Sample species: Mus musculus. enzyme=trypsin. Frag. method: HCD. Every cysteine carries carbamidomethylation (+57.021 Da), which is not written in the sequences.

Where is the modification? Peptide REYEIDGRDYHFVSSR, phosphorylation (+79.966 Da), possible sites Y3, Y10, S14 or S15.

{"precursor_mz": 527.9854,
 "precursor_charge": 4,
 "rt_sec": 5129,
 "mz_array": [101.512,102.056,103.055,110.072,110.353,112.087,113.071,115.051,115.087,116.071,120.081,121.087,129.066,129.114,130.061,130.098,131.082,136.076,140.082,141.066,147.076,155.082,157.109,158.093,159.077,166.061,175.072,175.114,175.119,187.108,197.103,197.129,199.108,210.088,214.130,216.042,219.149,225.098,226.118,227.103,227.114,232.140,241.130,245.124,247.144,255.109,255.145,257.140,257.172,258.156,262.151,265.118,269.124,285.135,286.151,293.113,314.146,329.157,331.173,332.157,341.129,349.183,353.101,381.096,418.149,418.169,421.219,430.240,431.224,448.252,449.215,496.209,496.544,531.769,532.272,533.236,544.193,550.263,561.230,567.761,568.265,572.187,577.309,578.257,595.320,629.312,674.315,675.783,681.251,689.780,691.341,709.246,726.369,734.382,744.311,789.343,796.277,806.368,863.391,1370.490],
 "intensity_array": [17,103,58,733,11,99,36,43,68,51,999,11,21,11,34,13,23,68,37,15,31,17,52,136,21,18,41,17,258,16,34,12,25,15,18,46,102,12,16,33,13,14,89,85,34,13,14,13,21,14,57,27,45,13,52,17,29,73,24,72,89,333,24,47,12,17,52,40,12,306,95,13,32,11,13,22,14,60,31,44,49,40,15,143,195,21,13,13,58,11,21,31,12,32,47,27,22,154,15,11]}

The modification resides on Y10; written in full, REYEIDGRDY[Phospho]HFVSSR. The ions y3+ at 349.183, y4+ at 448.252 and y5+ at 595.320 fit Y10 and not S14. y3+ at 349.183, y4+ at 448.252 and y5+ at 595.320: consistent with Y10, not with S15. b3+ at 449.215, b4+ at 578.257 and b6+ at 806.368: consistent with Y10, not with Y3.

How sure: confident
Assignments: y1+ 175.119, y2+ 262.151, y3+ 349.183, y4+ 448.252, y5+ 595.320, b2+ 286.151, b3+ 449.215, b4+ 578.257, b5+ 691.341, b6+ 806.368, b7+ 863.391, b9++ 567.761, y1-H2O+ 157.109, y1-NH3+ 158.093, y2-NH3+ 245.124, y3-H2O+ 331.173, y3-NH3+ 332.157, y4-H2O+ 430.240, y4-NH3+ 431.224, y5-H2O+ 577.309, b2-NH3+ 269.124, b4-NH3+ 561.230, b5-NH3+ 674.315, b6-NH3+ 789.343, a1+ 129.114, a2+ 258.156, a3+ 421.219, a4+ 550.263, internal SS-CO 147.076, internal SS 175.072, internal VS 187.108, internal GR 214.130, internal FV-CO 219.149, internal FV 247.144, internal HF-CO 257.140, internal EY-CO 265.118, internal HF 285.135, internal EY 293.113, internal DGR 329.157, internal Y[Phospho]H-CO 353.101, internal Y[Phospho]H 381.096, internal GRDY[Phospho] 572.187, imm. E 102.056, imm. H 110.072, imm. R-NH3 112.087, imm. F 120.081, imm. Y 136.076, imm. Y(ph) 216.042, b9++ isotope 568.265